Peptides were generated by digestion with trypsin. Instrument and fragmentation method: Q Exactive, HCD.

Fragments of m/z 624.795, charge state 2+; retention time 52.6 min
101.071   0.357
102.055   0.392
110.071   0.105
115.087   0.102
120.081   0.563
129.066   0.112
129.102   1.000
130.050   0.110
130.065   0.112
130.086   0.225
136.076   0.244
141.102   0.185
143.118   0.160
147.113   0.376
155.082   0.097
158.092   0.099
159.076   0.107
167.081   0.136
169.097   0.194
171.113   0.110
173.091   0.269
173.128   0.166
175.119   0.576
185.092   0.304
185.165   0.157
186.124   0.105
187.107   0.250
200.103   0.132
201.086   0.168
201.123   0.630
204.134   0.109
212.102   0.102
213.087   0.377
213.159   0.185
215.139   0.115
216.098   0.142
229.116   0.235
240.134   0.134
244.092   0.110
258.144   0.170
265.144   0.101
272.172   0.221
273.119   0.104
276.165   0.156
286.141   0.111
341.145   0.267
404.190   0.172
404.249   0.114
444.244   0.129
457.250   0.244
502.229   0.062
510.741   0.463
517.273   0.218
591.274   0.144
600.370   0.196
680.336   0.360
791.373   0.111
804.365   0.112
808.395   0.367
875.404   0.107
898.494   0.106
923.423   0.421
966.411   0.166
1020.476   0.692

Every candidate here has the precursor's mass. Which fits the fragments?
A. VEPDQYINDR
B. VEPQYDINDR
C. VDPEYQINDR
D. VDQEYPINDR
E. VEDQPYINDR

Option A.

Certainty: 99%
Labelled peaks:
101.071	immonium Q
102.055	immonium E
136.076	immonium Y
158.092	y(1)-NH3
175.119	y(1)
201.123	a(2)
229.116	b(2)
273.119	y(2)-NH3
341.145	internal PDQ
404.190	y(3)
502.229	y(8)-NH3++
510.741	y(8)++
517.273	y(4)
680.336	y(5)
791.373	y(6)-NH3
808.395	y(6)
923.423	y(7)
1020.476	y(8)